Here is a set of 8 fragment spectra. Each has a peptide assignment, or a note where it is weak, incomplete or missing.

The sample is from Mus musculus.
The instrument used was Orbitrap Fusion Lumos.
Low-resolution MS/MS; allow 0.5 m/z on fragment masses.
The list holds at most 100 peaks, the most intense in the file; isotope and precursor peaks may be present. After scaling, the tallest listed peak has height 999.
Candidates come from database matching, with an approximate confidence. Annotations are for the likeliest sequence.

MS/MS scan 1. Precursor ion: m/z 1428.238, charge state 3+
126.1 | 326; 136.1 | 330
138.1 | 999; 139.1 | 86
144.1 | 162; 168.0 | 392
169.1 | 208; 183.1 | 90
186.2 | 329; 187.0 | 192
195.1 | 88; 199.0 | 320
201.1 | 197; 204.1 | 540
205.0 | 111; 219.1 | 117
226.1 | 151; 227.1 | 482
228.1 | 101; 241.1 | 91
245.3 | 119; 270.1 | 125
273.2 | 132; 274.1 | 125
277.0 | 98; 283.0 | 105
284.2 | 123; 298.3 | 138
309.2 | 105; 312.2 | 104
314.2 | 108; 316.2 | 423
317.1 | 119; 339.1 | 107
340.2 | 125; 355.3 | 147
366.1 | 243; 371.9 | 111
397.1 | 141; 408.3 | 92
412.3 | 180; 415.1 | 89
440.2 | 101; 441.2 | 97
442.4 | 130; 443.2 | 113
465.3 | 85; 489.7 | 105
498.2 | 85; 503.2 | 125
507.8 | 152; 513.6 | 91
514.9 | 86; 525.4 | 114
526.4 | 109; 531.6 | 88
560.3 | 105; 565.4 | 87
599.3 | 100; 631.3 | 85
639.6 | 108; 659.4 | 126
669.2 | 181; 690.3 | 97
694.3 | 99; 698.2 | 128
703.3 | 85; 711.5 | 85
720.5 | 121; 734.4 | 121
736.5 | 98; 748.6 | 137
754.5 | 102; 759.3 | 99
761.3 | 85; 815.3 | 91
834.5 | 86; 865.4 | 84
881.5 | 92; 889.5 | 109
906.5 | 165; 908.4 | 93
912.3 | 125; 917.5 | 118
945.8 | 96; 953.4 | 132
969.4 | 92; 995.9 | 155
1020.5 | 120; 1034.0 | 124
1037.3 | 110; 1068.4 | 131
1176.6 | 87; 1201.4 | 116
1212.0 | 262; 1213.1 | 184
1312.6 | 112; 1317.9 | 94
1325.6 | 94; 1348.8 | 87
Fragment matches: none made
First choice: none found

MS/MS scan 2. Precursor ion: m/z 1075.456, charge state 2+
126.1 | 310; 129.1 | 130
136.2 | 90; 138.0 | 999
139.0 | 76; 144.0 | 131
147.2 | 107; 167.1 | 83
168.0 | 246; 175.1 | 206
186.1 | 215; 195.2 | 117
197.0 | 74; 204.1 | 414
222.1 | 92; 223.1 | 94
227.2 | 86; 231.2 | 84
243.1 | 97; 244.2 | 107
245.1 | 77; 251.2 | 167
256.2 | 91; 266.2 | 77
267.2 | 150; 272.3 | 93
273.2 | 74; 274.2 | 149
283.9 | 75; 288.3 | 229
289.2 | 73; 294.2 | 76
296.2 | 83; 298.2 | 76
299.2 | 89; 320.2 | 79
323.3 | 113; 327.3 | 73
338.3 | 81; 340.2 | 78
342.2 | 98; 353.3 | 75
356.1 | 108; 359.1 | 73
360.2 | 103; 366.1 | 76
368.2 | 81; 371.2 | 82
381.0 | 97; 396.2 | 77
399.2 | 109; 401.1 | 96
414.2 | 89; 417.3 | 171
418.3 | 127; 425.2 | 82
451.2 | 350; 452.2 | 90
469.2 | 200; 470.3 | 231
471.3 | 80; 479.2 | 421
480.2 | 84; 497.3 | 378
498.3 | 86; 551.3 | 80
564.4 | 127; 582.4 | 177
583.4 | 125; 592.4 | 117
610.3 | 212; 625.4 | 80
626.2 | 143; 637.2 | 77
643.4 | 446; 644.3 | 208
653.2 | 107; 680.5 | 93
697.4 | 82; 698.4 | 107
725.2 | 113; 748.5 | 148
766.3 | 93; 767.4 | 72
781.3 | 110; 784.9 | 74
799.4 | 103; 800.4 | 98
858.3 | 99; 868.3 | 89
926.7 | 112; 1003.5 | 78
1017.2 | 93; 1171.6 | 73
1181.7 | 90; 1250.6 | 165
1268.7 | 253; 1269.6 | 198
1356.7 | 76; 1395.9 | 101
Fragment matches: y1 = 175.1, y2 = 288.3, y3 = 417.3, y5 = 643.4, b2 = 231.2, b3 = 360.2, b4 = 497.3, b5 = 610.3, b6 = 697.4, y5-H2O = 625.4, y7-H3PO4 = 799.4, y10-H3PO4 = 1171.6, y11-H3PO4 = 1268.7, b3-H2O = 342.2, b4-H2O = 479.2, b5-H2O = 592.4, b7-H2O = 766.3, a4 = 469.2, a5 = 582.4, b4-H2O isotope = 480.2, b4 isotope = 498.3, y5 isotope = 644.3
First choice: ETEHISSPWGESS[Phospho]PEELR
Assignment confidence: medium, 75%
Other candidates: ETEHISS[Phospho]PWGESSPEELR (very low, 10%); ETEHISSPWGES[Phospho]SPEELR (very low, 10%)
Localization is not certain.
Taxon: Mus musculus

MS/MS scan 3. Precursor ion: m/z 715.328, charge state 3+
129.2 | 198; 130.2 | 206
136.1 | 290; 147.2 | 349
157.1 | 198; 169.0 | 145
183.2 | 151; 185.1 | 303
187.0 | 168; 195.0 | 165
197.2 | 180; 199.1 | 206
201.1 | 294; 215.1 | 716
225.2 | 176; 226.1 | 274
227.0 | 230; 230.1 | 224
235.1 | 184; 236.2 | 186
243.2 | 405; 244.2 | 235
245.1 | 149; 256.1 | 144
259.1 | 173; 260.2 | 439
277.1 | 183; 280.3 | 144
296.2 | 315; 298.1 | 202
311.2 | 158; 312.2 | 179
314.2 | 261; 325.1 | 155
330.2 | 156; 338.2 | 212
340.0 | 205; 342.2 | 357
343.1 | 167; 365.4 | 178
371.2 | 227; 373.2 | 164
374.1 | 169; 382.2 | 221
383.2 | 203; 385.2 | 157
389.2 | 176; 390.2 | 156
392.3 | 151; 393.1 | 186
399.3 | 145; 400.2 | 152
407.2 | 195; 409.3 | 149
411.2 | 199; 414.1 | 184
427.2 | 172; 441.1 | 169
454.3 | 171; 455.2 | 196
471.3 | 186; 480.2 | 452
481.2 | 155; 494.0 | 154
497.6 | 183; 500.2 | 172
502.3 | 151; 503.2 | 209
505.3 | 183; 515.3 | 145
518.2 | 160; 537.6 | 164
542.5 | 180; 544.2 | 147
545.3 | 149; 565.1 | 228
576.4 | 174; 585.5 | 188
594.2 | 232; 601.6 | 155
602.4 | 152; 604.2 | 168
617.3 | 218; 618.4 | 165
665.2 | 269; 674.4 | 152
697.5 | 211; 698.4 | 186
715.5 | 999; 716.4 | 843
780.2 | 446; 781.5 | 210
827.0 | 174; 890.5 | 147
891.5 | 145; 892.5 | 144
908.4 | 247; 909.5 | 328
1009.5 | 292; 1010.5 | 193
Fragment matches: y1 = 147.2, y2 = 260.2, y3 = 389.2, y5 = 665.2, y7 = 908.4, y8 = 1009.5, b2 = 243.2, b3 = 314.2, b4 = 427.2, b2-H2O = 225.2, b3-H2O = 296.2, b4-H2O = 409.3, a2 = 215.1, a4 = 399.3, y8 isotope = 1010.5
First choice: ELALSS[Phospho]PEDLTQDFEELK
Assignment confidence: fairly high, 95%
Backbone bonds with an ion: 9 of 17; Taxon: Mus musculus; Residues whose order the peaks leave open: E1-L2, S5-L10, Q12-D13, F14-E15

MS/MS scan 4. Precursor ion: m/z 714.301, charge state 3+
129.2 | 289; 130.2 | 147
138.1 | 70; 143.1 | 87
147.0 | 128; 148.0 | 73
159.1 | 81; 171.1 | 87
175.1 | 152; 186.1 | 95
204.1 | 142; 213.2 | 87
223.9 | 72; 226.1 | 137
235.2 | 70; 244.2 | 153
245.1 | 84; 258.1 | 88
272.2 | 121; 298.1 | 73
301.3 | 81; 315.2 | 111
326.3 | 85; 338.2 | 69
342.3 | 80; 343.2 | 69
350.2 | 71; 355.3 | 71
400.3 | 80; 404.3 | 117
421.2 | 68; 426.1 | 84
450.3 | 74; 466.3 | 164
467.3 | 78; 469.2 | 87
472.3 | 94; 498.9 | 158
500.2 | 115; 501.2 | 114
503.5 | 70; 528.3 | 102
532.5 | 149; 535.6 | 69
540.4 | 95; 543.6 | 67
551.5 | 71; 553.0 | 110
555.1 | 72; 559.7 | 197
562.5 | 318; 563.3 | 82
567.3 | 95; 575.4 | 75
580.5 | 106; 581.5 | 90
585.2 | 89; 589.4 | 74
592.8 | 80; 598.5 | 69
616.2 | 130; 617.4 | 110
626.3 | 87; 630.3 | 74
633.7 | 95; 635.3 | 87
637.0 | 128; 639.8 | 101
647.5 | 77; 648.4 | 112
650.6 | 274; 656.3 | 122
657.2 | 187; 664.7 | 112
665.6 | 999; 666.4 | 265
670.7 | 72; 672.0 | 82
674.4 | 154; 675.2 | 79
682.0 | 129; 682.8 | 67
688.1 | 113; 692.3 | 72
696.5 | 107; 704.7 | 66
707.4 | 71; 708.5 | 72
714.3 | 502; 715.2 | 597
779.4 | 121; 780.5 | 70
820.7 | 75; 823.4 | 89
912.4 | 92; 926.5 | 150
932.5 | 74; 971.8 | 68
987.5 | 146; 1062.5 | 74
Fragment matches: none made
First choice: unassigned

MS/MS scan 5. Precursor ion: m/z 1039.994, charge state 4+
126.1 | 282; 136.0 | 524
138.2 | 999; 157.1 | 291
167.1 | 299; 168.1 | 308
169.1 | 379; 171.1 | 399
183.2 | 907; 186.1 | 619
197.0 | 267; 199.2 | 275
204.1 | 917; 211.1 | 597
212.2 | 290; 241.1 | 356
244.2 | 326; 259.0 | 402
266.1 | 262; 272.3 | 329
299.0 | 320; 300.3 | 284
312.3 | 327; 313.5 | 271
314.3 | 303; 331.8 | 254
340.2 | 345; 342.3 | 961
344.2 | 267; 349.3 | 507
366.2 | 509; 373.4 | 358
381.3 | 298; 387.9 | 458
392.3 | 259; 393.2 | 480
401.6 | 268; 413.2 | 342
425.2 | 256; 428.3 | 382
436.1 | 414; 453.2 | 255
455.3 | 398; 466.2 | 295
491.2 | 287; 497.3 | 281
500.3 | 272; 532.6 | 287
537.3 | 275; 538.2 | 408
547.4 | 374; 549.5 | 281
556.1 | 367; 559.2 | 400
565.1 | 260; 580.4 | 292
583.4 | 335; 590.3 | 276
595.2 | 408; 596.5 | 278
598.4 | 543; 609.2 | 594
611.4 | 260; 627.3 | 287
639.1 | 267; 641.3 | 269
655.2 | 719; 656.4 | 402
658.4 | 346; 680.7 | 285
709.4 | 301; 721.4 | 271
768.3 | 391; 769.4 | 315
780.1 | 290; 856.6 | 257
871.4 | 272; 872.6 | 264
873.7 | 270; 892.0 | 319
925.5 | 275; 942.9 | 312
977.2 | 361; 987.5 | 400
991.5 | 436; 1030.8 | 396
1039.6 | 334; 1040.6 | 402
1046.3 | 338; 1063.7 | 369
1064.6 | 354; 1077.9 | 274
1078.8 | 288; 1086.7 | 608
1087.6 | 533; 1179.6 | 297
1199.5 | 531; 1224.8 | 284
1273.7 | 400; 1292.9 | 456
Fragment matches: none made
First choice: no reliable match

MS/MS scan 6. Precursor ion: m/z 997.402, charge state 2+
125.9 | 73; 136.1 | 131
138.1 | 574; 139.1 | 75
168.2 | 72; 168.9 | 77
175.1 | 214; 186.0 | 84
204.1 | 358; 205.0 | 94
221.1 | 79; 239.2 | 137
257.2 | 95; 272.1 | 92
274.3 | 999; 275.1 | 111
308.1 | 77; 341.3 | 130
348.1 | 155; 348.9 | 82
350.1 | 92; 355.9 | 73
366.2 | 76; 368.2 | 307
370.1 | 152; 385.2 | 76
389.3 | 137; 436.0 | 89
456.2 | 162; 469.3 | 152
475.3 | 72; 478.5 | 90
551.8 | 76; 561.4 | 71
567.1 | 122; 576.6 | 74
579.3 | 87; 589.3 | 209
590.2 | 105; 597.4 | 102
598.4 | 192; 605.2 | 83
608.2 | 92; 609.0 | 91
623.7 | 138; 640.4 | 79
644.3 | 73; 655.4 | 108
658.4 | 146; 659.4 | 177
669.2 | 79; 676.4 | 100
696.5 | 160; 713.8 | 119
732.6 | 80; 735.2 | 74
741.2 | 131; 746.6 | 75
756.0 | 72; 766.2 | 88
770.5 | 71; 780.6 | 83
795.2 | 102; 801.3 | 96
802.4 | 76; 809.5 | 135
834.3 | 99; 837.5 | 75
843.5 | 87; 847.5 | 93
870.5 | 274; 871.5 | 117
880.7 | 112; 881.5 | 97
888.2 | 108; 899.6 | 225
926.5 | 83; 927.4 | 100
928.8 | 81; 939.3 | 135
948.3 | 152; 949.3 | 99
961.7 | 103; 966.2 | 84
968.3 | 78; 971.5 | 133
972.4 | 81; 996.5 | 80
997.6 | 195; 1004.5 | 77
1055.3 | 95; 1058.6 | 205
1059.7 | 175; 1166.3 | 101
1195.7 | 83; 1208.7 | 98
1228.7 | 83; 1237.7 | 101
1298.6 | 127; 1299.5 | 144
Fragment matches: none made
First choice: unidentified

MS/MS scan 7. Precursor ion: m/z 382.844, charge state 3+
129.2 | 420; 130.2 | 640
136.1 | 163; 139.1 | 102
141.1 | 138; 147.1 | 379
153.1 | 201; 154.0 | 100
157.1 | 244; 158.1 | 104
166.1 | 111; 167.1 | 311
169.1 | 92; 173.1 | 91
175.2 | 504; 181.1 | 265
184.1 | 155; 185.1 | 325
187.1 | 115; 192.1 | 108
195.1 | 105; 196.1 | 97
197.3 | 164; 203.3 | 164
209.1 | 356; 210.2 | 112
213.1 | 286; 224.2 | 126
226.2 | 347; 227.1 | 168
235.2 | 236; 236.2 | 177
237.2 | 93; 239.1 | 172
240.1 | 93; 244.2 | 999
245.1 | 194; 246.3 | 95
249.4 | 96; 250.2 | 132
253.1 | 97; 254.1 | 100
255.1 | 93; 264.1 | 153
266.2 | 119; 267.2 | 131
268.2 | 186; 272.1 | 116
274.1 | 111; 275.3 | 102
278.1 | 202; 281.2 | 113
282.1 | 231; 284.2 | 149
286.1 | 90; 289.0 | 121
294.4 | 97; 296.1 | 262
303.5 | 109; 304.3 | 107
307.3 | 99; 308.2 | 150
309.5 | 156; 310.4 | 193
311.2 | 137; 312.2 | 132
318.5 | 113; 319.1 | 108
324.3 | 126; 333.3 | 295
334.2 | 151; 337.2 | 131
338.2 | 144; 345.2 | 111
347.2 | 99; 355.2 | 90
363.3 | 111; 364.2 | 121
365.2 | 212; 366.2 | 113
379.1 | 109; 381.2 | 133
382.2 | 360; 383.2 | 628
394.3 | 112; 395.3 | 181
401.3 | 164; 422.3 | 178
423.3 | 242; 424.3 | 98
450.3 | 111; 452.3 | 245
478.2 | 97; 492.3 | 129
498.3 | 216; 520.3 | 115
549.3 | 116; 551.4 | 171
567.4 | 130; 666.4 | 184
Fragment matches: y1 = 147.1, y2 = 244.2, y5 = 551.4, y6 = 666.4, y1-H2O = 129.2, y2-H2O = 226.2, a2 = 175.2, y4 or b8 2+ = 452.3
First choice: TTT[Phospho]PDVAHPK
Assignment confidence: medium, 75%
Other candidates: TT[Phospho]TPDVAHPK (very low, 15%); T[Phospho]TTPDVAHPK (very low, 10%)
Localization is not certain.
Taxon: Mus musculus

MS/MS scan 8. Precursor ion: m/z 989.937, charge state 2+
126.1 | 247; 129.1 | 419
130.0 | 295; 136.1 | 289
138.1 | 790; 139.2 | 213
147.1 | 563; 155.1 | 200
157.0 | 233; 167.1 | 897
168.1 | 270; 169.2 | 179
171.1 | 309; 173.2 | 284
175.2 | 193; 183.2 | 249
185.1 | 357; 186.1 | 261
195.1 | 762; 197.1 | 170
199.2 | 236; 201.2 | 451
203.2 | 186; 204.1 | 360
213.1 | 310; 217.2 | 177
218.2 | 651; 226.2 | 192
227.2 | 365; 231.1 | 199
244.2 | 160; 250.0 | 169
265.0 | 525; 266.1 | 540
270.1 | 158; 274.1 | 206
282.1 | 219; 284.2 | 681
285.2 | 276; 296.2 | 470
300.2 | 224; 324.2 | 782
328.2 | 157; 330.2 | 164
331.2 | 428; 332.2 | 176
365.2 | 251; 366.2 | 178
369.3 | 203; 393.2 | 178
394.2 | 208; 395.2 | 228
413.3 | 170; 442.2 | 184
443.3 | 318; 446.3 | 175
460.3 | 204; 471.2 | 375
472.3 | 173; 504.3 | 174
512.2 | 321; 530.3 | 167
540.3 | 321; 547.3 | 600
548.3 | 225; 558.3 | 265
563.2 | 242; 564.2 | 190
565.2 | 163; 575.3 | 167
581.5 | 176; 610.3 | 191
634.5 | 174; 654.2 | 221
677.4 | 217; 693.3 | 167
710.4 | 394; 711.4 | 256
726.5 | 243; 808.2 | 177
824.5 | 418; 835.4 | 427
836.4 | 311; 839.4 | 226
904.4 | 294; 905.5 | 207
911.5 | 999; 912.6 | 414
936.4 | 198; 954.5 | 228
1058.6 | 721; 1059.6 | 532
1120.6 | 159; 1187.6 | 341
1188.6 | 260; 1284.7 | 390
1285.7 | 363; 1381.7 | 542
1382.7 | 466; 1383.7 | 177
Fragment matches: y1 = 147.1, y2 = 218.2, y3 = 331.2, y4 = 460.3, y5 = 547.3, y6 = 710.4, y7 = 824.5, y8 = 911.5, y9 = 1058.6, y10 = 1187.6, y11 = 1284.7, y14 2+ = 839.4, b2 = 201.2, y1-H2O = 129.1, y6-NH3 = 693.3, b2-H2O = 183.2, b3-H2O = 284.2, b4-H2O = 413.3, a2 = 173.2, a3 = 274.1, b6-H2O or y12-H3PO4 2+ = 677.4, immonium Y = 136.1, y5 isotope = 548.3, y8 isotope = 912.6, y9 isotope = 1059.6, y10 isotope = 1188.6, y11 isotope = 1285.7
First choice: LSTEPS[Phospho]PEFSNYSEIAK
Assignment confidence: fairly high, 90%
Backbone bonds with an ion: 13 of 16; Taxon: Mus musculus; Residues whose order the peaks leave open: L1-S2, E4-S6